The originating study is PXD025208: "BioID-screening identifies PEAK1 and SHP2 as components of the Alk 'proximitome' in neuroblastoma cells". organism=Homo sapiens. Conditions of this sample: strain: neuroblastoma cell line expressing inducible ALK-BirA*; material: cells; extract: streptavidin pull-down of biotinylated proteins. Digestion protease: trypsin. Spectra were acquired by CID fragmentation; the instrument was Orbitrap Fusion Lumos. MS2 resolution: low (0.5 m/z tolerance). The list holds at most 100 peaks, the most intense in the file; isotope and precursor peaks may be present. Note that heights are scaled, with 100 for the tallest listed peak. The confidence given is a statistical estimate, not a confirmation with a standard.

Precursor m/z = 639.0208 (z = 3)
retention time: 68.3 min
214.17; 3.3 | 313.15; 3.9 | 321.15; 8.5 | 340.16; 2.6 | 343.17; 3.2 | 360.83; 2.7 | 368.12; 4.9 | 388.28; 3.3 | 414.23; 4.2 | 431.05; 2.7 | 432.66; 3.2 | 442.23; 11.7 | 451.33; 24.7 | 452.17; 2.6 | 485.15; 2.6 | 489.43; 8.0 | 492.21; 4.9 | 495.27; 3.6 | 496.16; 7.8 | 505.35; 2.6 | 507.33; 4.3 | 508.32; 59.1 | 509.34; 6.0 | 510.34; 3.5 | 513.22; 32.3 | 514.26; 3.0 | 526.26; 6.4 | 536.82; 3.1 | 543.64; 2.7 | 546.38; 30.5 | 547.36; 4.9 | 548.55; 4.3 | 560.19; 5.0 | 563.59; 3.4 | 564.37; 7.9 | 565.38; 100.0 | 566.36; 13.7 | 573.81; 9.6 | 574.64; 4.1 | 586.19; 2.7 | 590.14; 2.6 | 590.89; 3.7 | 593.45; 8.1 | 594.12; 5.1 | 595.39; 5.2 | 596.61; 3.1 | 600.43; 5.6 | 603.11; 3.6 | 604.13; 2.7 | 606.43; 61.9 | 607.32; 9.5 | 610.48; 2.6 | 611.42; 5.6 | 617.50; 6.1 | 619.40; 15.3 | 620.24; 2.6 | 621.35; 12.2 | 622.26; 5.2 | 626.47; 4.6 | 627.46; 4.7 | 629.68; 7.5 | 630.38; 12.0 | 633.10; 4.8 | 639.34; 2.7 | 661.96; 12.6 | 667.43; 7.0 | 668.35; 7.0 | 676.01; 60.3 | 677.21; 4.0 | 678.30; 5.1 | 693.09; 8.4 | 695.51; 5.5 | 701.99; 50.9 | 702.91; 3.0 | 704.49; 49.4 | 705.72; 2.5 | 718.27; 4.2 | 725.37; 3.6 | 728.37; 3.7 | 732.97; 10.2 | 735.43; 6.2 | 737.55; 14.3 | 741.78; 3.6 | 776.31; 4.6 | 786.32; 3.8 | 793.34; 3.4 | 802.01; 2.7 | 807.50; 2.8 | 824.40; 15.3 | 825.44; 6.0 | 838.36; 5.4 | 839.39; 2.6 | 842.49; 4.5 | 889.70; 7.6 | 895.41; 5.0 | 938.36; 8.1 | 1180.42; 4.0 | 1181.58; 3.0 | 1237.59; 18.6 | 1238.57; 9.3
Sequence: VNVEAPDVNLEGLGGK(+304.21) [99%]
Formula: C77[13C]7H140N20[15N]2O28 | Theoretical neutral mass: 1914.0383 Da | Precursor error: +1.2 ppm | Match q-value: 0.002 | Protein: Neuroblast differentiation-associated protein AHNAK (AHNAK, Q09666) | Species: Homo sapiens | Order not shown by the fragments: V1-N2, P6-D7, L10-E11
Ions assigned: y3 (565.38); b13^2 (676.01); y2 (508.32); y11^2 (701.99); b14^2 (704.49); b5 (513.22); y8^2 (546.38); y1 (451.33); b12 (1237.59); b8 (824.40); b12^2 (619.40); y12^2 (737.55); y3 13C (566.36); b4 (442.23); b15^2 (732.97); b12 13C (1238.57); y11-18^2 (693.09); b9 (938.36); y7^2 (489.43); y5 (735.43); y2 13C (509.34); b8 13C (825.44); b3 (313.15); b5-18 (495.27); b7 (725.37); b2 (214.17); b5 13C (514.26); y13^2 (802.01); y1 13C (452.17)